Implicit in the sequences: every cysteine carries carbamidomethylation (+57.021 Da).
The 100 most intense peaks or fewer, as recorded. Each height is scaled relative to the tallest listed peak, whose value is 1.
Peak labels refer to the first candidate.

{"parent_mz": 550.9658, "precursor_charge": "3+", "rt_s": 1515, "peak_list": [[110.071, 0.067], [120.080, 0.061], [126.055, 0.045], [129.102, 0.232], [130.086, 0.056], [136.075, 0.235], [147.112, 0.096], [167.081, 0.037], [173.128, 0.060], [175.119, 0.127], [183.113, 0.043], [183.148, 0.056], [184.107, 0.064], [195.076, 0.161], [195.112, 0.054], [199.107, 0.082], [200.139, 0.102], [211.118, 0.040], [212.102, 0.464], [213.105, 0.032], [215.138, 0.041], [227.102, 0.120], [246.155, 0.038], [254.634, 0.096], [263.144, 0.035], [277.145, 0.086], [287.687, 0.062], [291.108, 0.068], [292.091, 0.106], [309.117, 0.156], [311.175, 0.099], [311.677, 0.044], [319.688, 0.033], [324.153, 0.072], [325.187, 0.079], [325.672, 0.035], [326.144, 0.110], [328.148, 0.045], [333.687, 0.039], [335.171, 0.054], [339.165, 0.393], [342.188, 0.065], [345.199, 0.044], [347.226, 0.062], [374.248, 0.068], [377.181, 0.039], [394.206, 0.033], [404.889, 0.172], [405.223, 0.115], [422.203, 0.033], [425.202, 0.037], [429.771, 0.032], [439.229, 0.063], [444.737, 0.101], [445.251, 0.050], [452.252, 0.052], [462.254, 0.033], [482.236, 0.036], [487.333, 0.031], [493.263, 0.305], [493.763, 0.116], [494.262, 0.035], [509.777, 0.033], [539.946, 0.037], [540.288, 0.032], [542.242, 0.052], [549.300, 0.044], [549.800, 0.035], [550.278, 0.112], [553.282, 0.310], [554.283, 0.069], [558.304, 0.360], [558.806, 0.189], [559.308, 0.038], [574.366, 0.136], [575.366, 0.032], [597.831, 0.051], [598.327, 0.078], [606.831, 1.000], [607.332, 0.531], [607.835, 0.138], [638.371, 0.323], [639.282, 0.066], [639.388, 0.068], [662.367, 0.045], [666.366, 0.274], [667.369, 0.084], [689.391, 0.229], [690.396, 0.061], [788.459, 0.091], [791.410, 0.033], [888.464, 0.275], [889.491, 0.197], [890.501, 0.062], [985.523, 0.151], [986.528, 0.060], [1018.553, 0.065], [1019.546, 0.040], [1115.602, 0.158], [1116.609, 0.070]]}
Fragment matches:
| m/z | ion |
|---|---|
| 374.248 | y3 +KNI |
| 487.333 | y4 +L |
| 574.366 | y5 +S |
| 287.687 | y5^2+ |
| 689.391 | y6 +D |
| 345.199 | y6^2+ |
| 788.459 | y7 +V |
| 889.491 | y8 +T |
| 445.251 | y8^2+ |
| 1018.553 | y9 +E |
| 509.777 | y9^2+ |
| 1115.602 | y10 +P |
| 558.304 | y10^2+ |
| 606.831 | y11^2+ +P |
| 212.102 | b2 +NP |
| 326.144 | b3 +N |
| 439.229 | b4 +L |
| 549.300 | y10-H2O^2+ |
| 597.831 | y11-H2O^2+ |
| 598.327 | y11-NH3^2+ |
| 195.076 | b2-NH3 |
| 309.117 | b3-NH3 |
| 422.203 | b4-NH3 |
| 184.107 | a2 |
| 325.187 | internal PNL |
| 213.105 | b2 isotope |
| 549.800 | y10-H2O^2+ isotope |
| 558.806 | y10^2+ isotope |
| 559.308 | y10^2+ 2nd isotope |
| 575.366 | y5 isotope |
| 607.332 | y11^2+ isotope |
| 607.835 | y11^2+ 2nd isotope |
| 690.396 | y6 isotope |
| 890.501 | y8 isotope |
| 1116.609 | y10 isotope |
What it could be:
1) NPNLPPETVDSLKNI [90%]
Mods: none | Calculated mass: 1649.8625 Da | Bonds covered: 11 of 14 | Protein match: Apolipoprotein D (APOD, P05090) | Residues: 152-166 | Residues the ladder does not order: N1-P2, K13-I15

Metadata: The biological material was derived from Homo sapiens. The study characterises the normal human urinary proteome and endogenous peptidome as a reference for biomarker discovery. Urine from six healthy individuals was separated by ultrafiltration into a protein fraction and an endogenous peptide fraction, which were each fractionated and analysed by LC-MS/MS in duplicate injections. Sample conditions: material: urine; clinical group: healthy; extract: protein fraction (ultrafiltration retentate, digested); fraction: fraction 6; method: LC-MS/MS, Q Exactive. Fragmentation was carried out by HCD.